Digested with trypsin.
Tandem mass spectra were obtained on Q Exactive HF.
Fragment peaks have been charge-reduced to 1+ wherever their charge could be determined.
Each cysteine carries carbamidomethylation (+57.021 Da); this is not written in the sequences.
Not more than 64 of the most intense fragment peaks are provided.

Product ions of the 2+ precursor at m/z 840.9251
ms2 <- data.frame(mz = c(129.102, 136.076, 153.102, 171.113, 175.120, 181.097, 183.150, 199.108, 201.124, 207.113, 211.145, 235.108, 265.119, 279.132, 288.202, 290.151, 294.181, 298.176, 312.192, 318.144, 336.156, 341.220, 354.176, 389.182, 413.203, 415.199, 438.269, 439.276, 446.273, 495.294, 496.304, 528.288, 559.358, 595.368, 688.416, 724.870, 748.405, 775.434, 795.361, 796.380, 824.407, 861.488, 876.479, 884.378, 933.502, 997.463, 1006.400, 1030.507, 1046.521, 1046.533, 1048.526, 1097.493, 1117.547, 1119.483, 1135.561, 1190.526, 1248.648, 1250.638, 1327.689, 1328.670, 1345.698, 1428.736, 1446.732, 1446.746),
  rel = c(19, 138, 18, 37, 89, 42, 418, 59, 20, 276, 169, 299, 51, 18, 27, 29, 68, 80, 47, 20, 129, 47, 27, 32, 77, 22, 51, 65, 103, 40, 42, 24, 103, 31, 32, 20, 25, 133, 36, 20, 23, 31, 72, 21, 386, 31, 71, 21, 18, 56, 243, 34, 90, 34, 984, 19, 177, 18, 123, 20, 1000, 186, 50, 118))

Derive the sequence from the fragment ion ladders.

Precursor (2+) at m/z 840.9251: neutral mass 1679.836 Da.

y fragments, read from the C-terminus, starting with one water and one proton (19.018):
y1 175.120: +156.102 = R
y2 288.202: +113.082 = L/I
y4 446.273: +158.071 = a mass that would fit A + S, or G + T
y5 559.358: +113.085 = L/I
y7 775.434: +216.076 = a mass that would fit D + T, or E + S
y8 876.479: +101.045 = T
y9 933.502: +57.023 = G
y10 1048.526: +115.024 = D
y11 1135.561: +87.035 = S
y12 1248.648: +113.087 = L/I
y13 1345.698: +97.050 = P
y14 1446.746: +101.048 = T
Last y ion to whole peptide (MH+): 234.10 = a mass that would fit A + Y, or F + S, or H + P

b series | from N-terminus | start H+ (1.007):
b2 235.108: +234.101 = a mass that would fit A + Y, or F + S, or H + P
b3 336.156: +101.048 = T

Combined: [234.101]TPLSDGT[216.076]L[158.071]LR. These steps give only the mass of each gap. I and L are not distinguished.

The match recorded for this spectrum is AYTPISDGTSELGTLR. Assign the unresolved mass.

AY accounts for the 234.101 gap (calc. 234.100).
SE accounts for the 216.076 gap (calc. 216.075).
GT accounts for the 158.071 gap (calc. 158.069).
The peptide's calculated mass is 1679.837 Da.

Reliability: firm
Annotation:
136.076	Imm-Y
171.113	int LG
175.120	y(1)
181.097	int TP-H2O
183.150	int PI-CO
199.108	int TP
201.124	int IS
207.113	a(2)
211.145	int PI
235.108	b(2)
265.119	int YT
288.202	y(2)
294.181	int TPI-H2O
298.176	int PIS
312.192	int TPI
318.144	b(3)-H2O
336.156	b(3)
413.203	int PISD
415.199	b(4)-H2O
446.273	y(4)
528.288	b(5)-H2O
559.358	y(5)
775.434	y(7)
876.479	y(8)
933.502	y(9)
1048.526	y(10)
1117.547	y(11)-H2O
1135.561	y(11)
1248.648	y(12)
1327.689	y(13)-H2O
1328.670	y(13)-NH3
1345.698	y(13)
1428.736	y(14)-H2O
1446.746	y(14)